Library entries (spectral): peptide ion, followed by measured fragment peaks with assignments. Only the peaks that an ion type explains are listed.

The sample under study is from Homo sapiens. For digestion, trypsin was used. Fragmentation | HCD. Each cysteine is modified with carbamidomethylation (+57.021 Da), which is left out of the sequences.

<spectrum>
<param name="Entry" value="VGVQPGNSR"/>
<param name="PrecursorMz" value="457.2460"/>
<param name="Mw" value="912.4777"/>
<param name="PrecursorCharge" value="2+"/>
<mz_values>112.09 129.10 157.10 158.09 175.12 200.14 228.13 256.17 262.15 265.64 269.12 285.16 320.66 356.16 384.22 416.19 433.21 512.26 513.24 530.27 640.32 641.30 658.33 757.39 797.39 814.42</mz_values>
<intensity_values>15 119 99 27 72 12 77 89 37 34 27 58 132 18 22 29 76 21 73 999 39 119 185 37 38 179</intensity_values>
<label>"imm R-NH3" "a2+" "b2+" "y1-NH3+" "y1+" "int VQ-CO" "int VQ" "b3+" "y2+" "y5++" "int PGN" "int GVQ" "y6-H2O++" "int PGNS" "b4+" "y4-NH3+" "y4+" "y5-H2O+" "y5-NH3+" "y5+" "y6-H2O+" "y6-NH3+" "y6+" "y7+" "y8-NH3+" "y8+"</label>
</spectrum>
ID confidence: secure, 99%